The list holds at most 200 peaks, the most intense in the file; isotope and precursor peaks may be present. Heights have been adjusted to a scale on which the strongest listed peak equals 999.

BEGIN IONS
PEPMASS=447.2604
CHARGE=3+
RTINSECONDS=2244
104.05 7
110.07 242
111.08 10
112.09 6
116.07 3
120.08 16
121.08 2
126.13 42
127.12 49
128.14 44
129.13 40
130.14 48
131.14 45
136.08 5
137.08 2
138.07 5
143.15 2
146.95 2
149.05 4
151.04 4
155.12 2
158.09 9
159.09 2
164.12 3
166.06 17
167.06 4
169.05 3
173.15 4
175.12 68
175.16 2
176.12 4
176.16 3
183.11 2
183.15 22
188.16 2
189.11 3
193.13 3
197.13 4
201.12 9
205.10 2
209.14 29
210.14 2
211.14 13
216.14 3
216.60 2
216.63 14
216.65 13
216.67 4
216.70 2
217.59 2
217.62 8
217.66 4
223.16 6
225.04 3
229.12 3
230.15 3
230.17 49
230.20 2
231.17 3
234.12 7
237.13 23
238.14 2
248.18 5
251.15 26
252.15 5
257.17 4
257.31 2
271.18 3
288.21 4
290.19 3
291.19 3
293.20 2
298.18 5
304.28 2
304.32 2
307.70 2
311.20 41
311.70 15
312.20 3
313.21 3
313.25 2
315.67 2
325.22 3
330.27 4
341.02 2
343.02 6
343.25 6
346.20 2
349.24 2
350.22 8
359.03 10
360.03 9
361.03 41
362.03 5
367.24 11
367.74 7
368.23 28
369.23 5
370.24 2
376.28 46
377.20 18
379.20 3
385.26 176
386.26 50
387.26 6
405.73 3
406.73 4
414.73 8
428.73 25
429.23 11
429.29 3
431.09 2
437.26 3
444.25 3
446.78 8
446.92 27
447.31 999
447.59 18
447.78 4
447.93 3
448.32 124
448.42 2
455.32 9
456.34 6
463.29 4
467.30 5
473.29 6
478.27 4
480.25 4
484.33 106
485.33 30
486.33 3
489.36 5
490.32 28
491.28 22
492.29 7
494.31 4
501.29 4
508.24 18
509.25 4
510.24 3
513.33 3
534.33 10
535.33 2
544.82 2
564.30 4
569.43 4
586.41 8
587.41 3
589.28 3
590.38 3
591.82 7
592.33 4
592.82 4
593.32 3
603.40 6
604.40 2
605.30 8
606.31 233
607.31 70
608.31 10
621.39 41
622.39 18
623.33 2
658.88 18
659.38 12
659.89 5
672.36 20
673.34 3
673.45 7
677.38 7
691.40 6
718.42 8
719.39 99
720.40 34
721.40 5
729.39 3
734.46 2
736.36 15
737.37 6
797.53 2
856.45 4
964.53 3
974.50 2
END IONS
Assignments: y1 +R at 175.12 | y2 +I at 288.21 | y3 +P at 385.26 | y3²⁺ at 193.13 | y4 +V at 484.33 | y5 +H at 621.39 | y5²⁺ at 311.20 | y6 +I at 734.46 | y6²⁺ at 367.74 | b3 +(+229.16)-FND at 606.31 | b4 +I at 719.39 | b5 +H at 856.45 | b5²⁺ at 428.73 | b6²⁺ +V at 478.27 | y1-NH3 at 158.09 | y2-NH3 at 271.18 | y3-H2O at 367.24 | y3-NH3 at 368.23 | y4-NH3 at 467.30 | b3-NH3 at 589.28 | a2 at 463.29 | a4 at 691.40 | PI-CO internal at 183.15 | VP internal at 197.13 | DI-CO internal at 201.12 | HV-CO internal at 209.14 | PI internal at 211.14 | IH-CO internal at 223.16 | DI internal at 229.12 | HV internal at 237.13 | IH internal at 251.15 | IHV internal at 350.22 | imm(H) at 110.07 | imm(R-NH3) at 112.09 | imm(F) at 120.08 | cleaved tag at 230.17 | reporter ion at 126.13 | reporter ion at 127.12 | reporter ion at 128.14 | reporter ion at 129.13 | reporter ion at 130.14 | reporter ion at 131.14 | imm(H) M+1 at 111.08 | imm(F) M+1 at 121.08 | y1 M+1 at 176.12 | HV-CO internal M+1 at 210.14 | cleaved tag M+1 at 231.17 | HV internal M+1 at 238.14 | IH internal M+1 at 252.15 | y5²⁺ M+1 at 311.70 | y5²⁺ M+2 at 312.20 | y3-NH3 M+1 at 369.23 | y3-NH3 M+2 at 370.24 | y3 M+1 at 386.26 | y3 M+2 at 387.26 | b5²⁺ M+1 at 429.23 | y4 M+1 at 485.33 | y4 M+2 at 486.33 | b3 M+1 at 607.31 | b3 M+2 at 608.31 | y5 M+1 at 622.39 | b4 M+1 at 720.40 | b4 M+2 at 721.40
Best candidate: (+229.16)-FNDIHVPIR, probability 99%
PTMs: a TMT 6/10/11-plex tag on the N-terminus; Molecular formula: C59[13C]4H99N16[15N]O15; Theoretical neutral mass: 1338.7611 Da; Matched intensity: 50%; Bonds covered: 6 of 8; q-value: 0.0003; Neutral mass: 1338.759 Da

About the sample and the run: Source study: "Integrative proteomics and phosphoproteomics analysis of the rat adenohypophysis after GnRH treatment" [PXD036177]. Sample: Rattus norvegicus. Sample details: material: adenohypophysis; multiplexed conditions: negative control and GnRH (gonadorelin) treated. Digestion was done with trypsin. Fragmentation by HCD; spectra measured on Q Exactive HF.